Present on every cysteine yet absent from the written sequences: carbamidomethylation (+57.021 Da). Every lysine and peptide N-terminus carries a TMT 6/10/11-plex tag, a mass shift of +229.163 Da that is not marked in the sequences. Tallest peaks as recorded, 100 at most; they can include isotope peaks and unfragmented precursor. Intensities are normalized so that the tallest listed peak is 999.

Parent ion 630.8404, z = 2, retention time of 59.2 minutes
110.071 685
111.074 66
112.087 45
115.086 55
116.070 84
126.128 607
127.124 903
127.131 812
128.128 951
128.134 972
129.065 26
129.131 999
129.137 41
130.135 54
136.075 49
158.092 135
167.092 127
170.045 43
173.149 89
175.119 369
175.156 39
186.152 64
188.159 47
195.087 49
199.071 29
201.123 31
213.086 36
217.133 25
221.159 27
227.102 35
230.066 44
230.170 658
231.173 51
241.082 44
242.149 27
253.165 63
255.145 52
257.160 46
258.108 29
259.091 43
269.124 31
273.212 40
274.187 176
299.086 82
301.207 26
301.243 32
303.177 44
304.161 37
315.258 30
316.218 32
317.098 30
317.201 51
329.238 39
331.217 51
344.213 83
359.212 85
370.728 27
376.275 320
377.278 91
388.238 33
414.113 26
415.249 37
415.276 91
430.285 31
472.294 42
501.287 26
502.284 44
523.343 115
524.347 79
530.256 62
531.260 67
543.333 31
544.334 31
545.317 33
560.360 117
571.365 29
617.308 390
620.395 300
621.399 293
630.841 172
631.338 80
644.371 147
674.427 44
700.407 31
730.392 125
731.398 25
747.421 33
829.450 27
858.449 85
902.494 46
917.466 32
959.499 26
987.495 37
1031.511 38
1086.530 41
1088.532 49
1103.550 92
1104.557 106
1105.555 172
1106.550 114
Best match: NASDLQEVR (secure)
Modified residues: only the fixed ones
Elemental formula: C49[13C]4H90N15[15N]O19
Theoretical neutral mass: 1259.6673 Da
Precursor mass error: -0.8 ppm
Protein match: Zinc finger ZZ-type and EF-hand domain-containing protein 1 (ZZEF1, O43149)
Position in protein: 324-332
Taxon: Homo sapiens
Precursor neutral mass: 1259.666 Da
Stretches of unproven order: none
Assignments: y1 at 175.119 | y2 at 274.187 | y5 at 644.371 | y8 at 917.466 | b1 at 344.213 | b2 at 415.249 | b3 at 502.284 | b4 at 617.308 | b5 at 730.392 | b6 at 858.449 | b7 at 987.495 | y1-NH3 at 158.092 | y2-NH3 at 257.160 | a1 at 316.218 | a7 at 959.499 | parent 2+ at 630.841 | R-NH3 immonium at 112.087 | cleaved tag at 230.170 | tag reporter at 126.128 | tag reporter at 127.124 | tag reporter at 127.131 | tag reporter at 128.128 | tag reporter at 128.134 | tag reporter at 129.131 | tag reporter at 129.137 | tag reporter at 130.135 | cleaved tag isotope at 231.173 | parent 2+ isotope at 631.338 | b5 isotope at 731.398

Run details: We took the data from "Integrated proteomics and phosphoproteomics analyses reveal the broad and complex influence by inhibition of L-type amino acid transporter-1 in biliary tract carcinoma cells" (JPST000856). The sample originates from Homo sapiens. Sample details: strain: KKU-055; material: biliary tract cancer cells; extract: whole proteome. Digestion enzyme: trypsin. These spectra were measured on Q Exactive.